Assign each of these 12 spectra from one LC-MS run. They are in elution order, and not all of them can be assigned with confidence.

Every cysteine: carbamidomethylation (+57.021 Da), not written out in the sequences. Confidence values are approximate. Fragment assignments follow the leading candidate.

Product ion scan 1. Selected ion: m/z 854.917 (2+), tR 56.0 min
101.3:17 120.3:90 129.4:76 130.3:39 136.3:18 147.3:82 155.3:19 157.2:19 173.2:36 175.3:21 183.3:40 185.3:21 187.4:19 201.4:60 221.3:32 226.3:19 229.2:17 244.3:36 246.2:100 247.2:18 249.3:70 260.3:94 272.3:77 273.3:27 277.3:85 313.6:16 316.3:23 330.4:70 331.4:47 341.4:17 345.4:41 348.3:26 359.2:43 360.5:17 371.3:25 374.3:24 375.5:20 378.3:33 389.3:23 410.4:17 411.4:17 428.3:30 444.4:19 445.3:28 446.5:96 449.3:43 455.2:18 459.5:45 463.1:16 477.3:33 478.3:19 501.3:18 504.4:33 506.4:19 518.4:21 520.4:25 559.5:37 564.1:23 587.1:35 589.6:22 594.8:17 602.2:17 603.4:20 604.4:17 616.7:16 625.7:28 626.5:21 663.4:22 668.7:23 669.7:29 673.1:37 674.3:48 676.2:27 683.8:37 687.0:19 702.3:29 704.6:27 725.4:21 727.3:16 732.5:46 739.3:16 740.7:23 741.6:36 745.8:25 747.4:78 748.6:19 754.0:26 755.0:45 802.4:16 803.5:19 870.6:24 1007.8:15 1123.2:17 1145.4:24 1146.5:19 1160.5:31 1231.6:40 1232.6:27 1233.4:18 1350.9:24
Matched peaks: y2 246.2 | y4 446.5 | immonium F 120.3 | y1 147.3 | b3-H2O 330.4 | b2 201.4 | y6 674.3 | y13(2+) 755.0 | y8(2+) or b4-H2O 459.5 | y3 345.4 | b2-H2O 183.3 | y5 559.5 | a2 173.2 | b4 477.3 | b3 348.3 | a5 520.4 | b6 663.4 | y7 803.5 | y2-NH3 229.2
Possible sequences:
1) VTFEADENEN[Deamidated]ITVVK | leaning
2) VTFEADEN[Deamidated]ENITVVK | doubtful
Same sequence; the site is what is uncertain.

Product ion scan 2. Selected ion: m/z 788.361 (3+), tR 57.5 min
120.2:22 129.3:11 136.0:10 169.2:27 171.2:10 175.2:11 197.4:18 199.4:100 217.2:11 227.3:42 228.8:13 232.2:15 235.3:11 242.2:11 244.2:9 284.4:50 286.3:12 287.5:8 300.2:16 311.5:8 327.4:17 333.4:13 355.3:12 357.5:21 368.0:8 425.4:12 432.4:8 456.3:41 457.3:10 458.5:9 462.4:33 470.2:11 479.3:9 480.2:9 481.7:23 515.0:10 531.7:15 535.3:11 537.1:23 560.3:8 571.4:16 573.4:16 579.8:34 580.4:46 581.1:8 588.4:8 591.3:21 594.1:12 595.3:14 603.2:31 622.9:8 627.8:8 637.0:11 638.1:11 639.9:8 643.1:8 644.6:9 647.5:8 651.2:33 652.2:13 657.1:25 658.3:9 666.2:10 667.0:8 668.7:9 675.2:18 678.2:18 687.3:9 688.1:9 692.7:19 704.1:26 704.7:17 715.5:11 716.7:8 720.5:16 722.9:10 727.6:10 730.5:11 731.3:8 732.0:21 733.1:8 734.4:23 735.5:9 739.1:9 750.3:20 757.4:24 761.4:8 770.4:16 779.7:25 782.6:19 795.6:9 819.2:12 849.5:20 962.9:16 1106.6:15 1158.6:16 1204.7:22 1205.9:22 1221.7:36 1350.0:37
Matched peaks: y4 456.3 | y10(2+) 579.8 | b12(2+) 651.2 | b11(2+) 603.2 | b14(2+) 757.4 | y6 734.4 | b11 1204.7 | immonium F 120.2 | y7 849.5 | y10 1158.6 | y5 571.4 | y5(2+) 286.3 | y11(2+) 637.0 | y1 or a2 175.2 | y4 iso1 457.3 | immonium Y 136.0 | y6 iso1 735.5 | y2-H2O 244.2
Possible sequences:
1) DSFDDRGPSLNPVLDYDHGSR picked at isotope +1 | fairly confident

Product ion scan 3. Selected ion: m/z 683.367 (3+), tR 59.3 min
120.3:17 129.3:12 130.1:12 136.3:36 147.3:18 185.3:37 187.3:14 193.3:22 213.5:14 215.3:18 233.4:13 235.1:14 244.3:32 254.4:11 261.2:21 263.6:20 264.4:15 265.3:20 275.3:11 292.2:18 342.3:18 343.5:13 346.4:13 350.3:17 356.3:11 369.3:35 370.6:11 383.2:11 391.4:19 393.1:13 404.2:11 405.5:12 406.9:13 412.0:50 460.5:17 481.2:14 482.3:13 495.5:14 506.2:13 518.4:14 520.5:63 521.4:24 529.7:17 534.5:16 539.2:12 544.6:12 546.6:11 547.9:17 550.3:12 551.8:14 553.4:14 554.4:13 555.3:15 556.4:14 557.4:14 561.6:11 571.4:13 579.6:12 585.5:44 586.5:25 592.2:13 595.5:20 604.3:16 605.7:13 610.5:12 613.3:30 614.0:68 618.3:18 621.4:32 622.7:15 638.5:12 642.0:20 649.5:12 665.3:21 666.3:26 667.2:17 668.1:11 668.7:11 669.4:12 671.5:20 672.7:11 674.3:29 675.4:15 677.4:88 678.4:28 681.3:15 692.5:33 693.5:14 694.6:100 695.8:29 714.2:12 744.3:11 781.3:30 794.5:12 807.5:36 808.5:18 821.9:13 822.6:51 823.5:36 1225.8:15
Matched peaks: b6 694.6 | y4 520.5 | b7 822.6 | b7(2+) 412.0 | a2 or b3(2+) 185.3 | y7 807.5 | immonium Y 136.3 | b3 369.3 | y6 692.5 | y5 621.4 | y11(2+) 613.3 | y1 147.3 | y7 iso1 808.5 | b8(2+) 460.5 | immonium F 120.3 | y11 1225.8 | y6 iso1 693.5 | b5 579.6 | b13(2+) 714.2
Possible sequences:
1) VIRPLDQPSSFDATPYIK picked at isotope +1 | fairly confident

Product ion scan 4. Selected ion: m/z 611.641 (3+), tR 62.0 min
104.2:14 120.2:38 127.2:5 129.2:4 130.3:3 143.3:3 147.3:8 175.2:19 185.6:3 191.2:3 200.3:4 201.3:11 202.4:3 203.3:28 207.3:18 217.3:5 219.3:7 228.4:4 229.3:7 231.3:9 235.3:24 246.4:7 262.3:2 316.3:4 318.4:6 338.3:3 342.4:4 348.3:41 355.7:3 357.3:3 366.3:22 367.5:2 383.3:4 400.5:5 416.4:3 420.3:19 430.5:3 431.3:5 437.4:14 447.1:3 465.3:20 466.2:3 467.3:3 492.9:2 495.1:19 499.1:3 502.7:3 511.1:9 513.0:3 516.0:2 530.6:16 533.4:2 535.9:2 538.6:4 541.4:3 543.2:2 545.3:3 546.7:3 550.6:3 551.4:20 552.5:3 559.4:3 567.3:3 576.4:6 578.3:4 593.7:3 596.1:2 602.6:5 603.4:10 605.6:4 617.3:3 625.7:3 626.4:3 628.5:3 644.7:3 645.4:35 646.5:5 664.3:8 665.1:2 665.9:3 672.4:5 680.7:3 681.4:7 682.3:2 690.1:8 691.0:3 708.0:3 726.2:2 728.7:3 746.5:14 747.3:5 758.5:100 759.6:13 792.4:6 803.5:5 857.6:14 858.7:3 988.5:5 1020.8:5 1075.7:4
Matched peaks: b3-H2O 366.3 | immonium M 104.2 | y10(2+) 437.4 | y1 147.3 | y8 672.4 | b3-H2O iso1 367.5
Possible sequences:
1) LNRKMNDSNSSGAGGPVK picked at isotope +1 | leaning
2) LNRKMN[Deamidated]DSNSSGAGGPVK | doubtful
3) LNR[Deamidated]KMNDSNSSGAGGPVK | doubtful

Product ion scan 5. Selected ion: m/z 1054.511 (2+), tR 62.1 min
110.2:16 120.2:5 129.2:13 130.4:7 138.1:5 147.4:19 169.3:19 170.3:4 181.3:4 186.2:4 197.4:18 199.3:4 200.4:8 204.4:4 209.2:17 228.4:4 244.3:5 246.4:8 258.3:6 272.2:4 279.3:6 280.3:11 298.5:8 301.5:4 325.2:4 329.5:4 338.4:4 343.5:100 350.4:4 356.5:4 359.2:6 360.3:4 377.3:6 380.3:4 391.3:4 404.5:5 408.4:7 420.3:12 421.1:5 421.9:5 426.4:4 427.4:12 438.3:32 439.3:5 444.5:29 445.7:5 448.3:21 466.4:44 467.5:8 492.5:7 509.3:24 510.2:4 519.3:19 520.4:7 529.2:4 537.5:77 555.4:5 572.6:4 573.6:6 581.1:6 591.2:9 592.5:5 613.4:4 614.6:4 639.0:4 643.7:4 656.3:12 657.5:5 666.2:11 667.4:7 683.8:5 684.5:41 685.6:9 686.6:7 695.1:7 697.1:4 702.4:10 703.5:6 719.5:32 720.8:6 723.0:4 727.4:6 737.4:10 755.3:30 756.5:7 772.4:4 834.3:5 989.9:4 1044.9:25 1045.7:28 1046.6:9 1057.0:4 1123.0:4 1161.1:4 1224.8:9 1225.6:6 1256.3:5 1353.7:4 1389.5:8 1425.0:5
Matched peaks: y3 343.5 | b6 537.5 | b5 466.4 | b7 684.5 | y6 719.5 | y4 444.5 | b5-H2O 448.3 | b2-H2O 169.3 | y1 147.4 | b6-H2O 519.3 | immonium H 110.2 | y1-H2O 129.2 | y4-NH3 427.4 | b8-H2O 737.4 | b7 iso1 685.6 | b5 iso1 467.5 | y2 246.4 | b3 258.3 | immonium F 120.2 | y12 1425.0 | b4 329.5 | y2-H2O 228.4
Possible sequences:
1) EGAAHAFAQYN[Deamidated]LDQFTPVK | fairly confident
2) EGAAHAFAQ[Deamidated]YNLDQFTPVK | doubtful
Same sequence; the site is what is uncertain.

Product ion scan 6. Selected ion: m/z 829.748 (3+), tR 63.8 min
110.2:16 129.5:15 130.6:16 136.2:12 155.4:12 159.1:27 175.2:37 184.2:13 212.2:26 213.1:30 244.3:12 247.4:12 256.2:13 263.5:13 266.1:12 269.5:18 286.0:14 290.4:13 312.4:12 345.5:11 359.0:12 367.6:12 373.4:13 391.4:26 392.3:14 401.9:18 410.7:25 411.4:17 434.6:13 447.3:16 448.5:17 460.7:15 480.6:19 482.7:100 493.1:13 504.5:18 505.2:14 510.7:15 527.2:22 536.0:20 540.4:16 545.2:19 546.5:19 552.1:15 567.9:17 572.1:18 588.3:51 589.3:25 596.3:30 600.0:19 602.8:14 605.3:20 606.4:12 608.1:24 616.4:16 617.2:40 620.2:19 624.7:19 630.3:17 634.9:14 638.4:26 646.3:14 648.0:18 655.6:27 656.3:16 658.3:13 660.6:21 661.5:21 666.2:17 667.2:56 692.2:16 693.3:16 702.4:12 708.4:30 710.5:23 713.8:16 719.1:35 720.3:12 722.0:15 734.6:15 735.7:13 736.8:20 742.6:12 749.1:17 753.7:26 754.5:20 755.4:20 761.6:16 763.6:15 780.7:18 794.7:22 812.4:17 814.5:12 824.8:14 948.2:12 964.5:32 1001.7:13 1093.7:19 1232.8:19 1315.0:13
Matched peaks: y8(2+) 482.7 | y12(2+) 667.2 | y10(2+) or y5-NH3 588.3 | y11(2+) 617.2 | y1 175.2 | y8 964.5 | b5 655.6 | b5-NH3 638.4 | y3 391.4 | y5 605.3 | y11 1232.8 | y4 504.5 | y14(2+) 761.6 | immonium H 110.2 | b7(2+) or y7(2+) 434.6 | y2 290.4 | immonium Y 136.2
Possible sequences:
1) EYQPHVIVSTTGPNPFN[Deamidated]TLTDR | leaning

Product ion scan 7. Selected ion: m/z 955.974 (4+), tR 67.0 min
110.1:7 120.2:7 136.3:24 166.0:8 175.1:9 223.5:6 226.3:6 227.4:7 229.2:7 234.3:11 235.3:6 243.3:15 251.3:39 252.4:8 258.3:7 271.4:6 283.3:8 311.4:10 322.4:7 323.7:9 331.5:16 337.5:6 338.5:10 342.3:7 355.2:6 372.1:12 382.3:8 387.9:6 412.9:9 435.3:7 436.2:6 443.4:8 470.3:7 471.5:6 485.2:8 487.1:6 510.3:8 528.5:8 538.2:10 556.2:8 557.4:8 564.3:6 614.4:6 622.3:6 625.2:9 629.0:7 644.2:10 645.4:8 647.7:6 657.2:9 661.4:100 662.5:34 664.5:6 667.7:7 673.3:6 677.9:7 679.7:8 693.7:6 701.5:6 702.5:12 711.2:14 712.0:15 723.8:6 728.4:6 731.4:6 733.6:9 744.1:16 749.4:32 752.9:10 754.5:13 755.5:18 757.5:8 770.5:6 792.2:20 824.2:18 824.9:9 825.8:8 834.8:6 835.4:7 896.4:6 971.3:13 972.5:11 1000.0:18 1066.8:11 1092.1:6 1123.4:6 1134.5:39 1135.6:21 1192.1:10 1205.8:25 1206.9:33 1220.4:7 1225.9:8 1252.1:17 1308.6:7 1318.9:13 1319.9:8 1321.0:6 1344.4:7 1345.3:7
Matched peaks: y5 661.4 | b2 251.3 | y8 1134.5 | y5 iso1 662.5 | b20(3+) 749.4 | y9 1205.8 | immonium Y 136.3 | y8 iso1 1135.6 | b21(3+) 792.2 | b26(3+) 1000.0 | b22(2+) 1252.1 | y5(2+) 331.5 | b4(2+) 243.3 | b19(3+) 711.2 | y10 1318.9 | y7 or y16-H2O(2+) 971.3 | b13(2+) 752.9 | b3 338.5 | y6(2+) 412.9 | y1 175.1 | b11(2+) 625.2 | y10 iso1 1319.9 | b4 485.2 | immonium H 110.1 | y3 435.3 | immonium F 120.2 | y2 322.4 | b24(2+) 1344.4 | y4 564.3
Possible sequences:
1) LHSM[Oxidation]KEGIHAQQKEPMIGVN[Deamidated]QELAYFYPELFR | doubtful
2) LHSM[Oxidation]KEGIHAQ[Deamidated]QKEPMIGVNQELAYFYPELFR | doubtful
3) LHSM[Oxidation]KEGIHAQQ[Deamidated]KEPMIGVNQELAYFYPELFR | doubtful
4) LHSM[Oxidation]KEGIHAQQKEPMIGVNQ[Deamidated]ELAYFYPELFR | doubtful
Same sequence; the site is what is uncertain.

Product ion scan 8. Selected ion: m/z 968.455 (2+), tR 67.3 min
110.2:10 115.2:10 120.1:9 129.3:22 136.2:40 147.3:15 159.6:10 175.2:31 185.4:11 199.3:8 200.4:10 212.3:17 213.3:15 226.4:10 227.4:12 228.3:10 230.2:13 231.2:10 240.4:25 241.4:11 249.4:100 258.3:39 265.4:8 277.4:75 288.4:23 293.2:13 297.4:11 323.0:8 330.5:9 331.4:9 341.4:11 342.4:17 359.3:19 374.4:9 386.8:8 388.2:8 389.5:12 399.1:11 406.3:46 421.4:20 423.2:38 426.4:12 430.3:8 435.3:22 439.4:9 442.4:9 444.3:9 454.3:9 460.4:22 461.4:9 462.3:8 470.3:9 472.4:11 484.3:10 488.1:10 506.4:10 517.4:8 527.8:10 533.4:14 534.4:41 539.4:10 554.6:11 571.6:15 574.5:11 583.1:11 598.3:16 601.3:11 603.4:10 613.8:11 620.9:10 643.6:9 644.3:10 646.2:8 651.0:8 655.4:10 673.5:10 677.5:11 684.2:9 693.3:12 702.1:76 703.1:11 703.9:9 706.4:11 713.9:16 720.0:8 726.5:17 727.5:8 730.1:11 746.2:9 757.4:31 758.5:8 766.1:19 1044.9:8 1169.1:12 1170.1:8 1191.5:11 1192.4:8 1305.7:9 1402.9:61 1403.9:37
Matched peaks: a2 249.4 | y11(2+) 702.1 | b2 277.4 | y11 1402.9 | b3 406.3 | b4 534.4 | immonium Y 136.2 | y11 iso1 1403.9 | y1 175.2 | y2 288.4 | y3 435.3 | y12(2+) 766.1 | y5 726.5 | y4 598.3 | y7(2+) 472.4 | y9 1191.5 | a4 506.4 | a5 603.4 | immonium F 120.1 | y10 1305.7 | y9 iso1 1192.4 | b4-NH3 517.4 | b3-H2O 388.2
Possible sequences:
1) LYEQPNFTGCQYFLR | confident

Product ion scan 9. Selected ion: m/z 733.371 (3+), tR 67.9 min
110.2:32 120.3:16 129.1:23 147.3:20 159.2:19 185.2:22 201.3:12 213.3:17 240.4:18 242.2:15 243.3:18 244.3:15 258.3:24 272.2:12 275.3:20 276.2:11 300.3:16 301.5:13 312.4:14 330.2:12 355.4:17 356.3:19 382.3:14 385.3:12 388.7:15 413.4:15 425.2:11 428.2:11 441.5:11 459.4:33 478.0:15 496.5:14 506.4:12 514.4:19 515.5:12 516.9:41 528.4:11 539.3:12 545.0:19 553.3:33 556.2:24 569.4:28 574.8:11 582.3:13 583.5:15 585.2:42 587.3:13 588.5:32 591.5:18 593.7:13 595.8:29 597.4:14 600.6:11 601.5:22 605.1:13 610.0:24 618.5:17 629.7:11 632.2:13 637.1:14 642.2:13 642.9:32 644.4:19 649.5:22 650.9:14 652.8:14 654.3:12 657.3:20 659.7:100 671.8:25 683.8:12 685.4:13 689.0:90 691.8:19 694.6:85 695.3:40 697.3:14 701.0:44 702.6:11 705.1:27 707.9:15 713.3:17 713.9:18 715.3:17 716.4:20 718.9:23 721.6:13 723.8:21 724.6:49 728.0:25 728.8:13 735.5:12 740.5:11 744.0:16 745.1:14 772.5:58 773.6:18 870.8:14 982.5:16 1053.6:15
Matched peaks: y6 659.7 | y7 772.5 | b10(2+) 585.2 | y4 459.4 | y5 588.5 | y1 147.3 | y2 275.3 | b4 514.4 | y7 iso1 773.6 | b8 982.5 | b9 1053.6 | a3 or y6(2+) 330.2 | b6 740.5
Possible sequences:
1) EDIRPEEIADQELAEAIQK picked at isotope +1 | leaning
2) EDIRPEEIADQ[Deamidated]ELAEAIQK | doubtful

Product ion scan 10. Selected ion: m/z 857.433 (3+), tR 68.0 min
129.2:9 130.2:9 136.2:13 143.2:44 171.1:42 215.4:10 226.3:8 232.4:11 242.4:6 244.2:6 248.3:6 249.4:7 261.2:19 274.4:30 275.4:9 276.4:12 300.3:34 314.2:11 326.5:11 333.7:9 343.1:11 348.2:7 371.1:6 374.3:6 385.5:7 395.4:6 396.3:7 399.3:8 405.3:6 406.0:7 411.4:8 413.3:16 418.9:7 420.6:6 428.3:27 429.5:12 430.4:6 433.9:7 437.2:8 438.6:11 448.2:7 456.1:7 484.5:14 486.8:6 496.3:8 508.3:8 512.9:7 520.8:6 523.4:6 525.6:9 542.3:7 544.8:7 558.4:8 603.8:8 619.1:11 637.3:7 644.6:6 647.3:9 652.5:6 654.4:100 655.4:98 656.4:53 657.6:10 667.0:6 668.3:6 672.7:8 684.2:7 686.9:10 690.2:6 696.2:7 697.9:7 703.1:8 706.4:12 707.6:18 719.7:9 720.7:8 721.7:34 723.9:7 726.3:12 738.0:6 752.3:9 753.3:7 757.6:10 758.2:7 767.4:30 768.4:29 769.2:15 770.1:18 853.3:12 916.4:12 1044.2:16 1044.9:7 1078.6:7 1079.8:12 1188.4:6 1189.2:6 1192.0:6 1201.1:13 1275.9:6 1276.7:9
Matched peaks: a2 143.2 | b2 171.1 | b3 300.3 | y2 261.2 | y5 707.6 | b4 413.3 | b5 484.5 | immonium Y 136.2 | y18(3+) 757.6 | y1-H2O 129.2 | b6 647.3 | b4-H2O 395.4 | y3 374.3 | y10(2+) 652.5
Possible sequences:
1) GIELAYLQQLHSQHEDWFINK picked at isotope +1 | tentative
2) GIELAYLQQLHSQ[Deamidated]HEDWFINK | doubtful
3) GIELAYLQQ[Deamidated]LHSQHEDWFINK | doubtful
4) GIELAYLQ[Deamidated]QLHSQHEDWFINK | doubtful

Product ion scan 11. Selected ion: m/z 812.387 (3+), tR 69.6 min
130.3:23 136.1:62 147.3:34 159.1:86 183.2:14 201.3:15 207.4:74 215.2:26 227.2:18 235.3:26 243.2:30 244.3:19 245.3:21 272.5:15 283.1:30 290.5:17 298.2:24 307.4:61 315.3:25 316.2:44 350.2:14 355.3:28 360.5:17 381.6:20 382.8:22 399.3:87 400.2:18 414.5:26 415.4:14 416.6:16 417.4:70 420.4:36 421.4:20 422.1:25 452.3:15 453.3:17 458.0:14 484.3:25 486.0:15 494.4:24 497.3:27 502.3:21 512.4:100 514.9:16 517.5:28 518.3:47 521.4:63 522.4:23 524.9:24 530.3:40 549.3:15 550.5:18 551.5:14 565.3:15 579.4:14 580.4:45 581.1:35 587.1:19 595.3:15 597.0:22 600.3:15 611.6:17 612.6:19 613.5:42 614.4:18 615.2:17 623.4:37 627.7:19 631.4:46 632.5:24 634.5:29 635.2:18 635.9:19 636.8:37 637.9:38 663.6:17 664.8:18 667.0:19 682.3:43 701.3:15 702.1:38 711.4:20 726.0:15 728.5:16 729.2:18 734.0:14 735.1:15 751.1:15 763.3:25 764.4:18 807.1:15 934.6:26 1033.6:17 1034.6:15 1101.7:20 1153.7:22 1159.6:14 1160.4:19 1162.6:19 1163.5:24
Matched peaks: immonium W 159.1 | a2 207.4 | y4 521.4 | immonium Y 136.1 | y2 307.4 | b5-NH3 631.4 | b9(2+) 580.4 | b10(2+) 636.8 | y3 420.4 | y1 147.3 | y5 634.5 | y9(2+) 517.5 | y8 934.6 | b2 235.3 | b5-NH3 iso1 632.5 | y4 iso1 522.4 | y9 1033.6 | b4 549.3 | b12(2+) or y13-H2O(2+) 751.1 | b9 1159.6
Possible sequences:
1) AYWQVHMDQLEVGNELTLCK picked at isotope +1 | leaning

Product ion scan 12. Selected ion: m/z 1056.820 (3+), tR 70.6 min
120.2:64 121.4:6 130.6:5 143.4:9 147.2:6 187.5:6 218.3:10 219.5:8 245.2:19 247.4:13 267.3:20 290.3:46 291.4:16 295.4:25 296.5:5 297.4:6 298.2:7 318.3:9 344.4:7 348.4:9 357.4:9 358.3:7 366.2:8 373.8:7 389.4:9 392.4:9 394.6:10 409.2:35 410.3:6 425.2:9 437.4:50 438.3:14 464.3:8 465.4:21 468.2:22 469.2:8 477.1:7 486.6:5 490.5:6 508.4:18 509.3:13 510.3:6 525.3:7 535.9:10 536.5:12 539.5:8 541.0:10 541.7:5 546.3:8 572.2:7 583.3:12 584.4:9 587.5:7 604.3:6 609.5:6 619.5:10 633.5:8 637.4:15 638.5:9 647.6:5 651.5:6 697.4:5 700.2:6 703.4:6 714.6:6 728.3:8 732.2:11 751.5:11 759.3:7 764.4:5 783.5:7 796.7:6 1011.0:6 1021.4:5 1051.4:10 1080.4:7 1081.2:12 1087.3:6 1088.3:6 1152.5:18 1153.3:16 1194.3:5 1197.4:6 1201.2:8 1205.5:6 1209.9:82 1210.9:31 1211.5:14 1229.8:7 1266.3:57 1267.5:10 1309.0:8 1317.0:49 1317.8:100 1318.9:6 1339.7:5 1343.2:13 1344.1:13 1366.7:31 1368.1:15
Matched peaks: y21(2+) 1209.9 | immonium F 120.2 | y22(2+) 1266.3 | b4 437.4 | y23(2+) 1317.0 | b3 290.3 | y24(2+) 1366.7 | y4 468.2 | y20(2+) 1152.5 | a5 508.4 | b6 637.4 | b4 iso1 438.3 | b5 536.5 | y5 583.3 | b6-H2O 619.5 | y2 218.3 | y10(2+) 541.0 | y7(2+) 392.4 | b2 143.4 | y4 iso1 469.2 | y7 783.5 | y1 147.2 | b12 1339.7
Possible sequences:
1) AAFFVTLDESEQ[Deamidated]GYREEDPEASIDSYAK | tentative
2) AAFFVTLDESEQGYREEDPEASIDSYAK picked at isotope +1 | doubtful
Either deamidation, or the instrument picked a heavier isotope.

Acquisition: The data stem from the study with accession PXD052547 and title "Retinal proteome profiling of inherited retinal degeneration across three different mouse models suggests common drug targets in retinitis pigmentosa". Sampled organism(s): Mus musculus. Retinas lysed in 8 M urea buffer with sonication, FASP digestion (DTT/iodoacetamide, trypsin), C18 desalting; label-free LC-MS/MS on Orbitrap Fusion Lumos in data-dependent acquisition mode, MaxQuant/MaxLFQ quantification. Conditions of this sample: material: retina; genotype: RhoP23H/WT heterozygous; health: retinitis pigmentosa model (autosomal dominant). The sample was digested using trypsin. MS instrument: Orbitrap Fusion Lumos | fragmentation: HCD. Fragment tolerance: 0.5 m/z.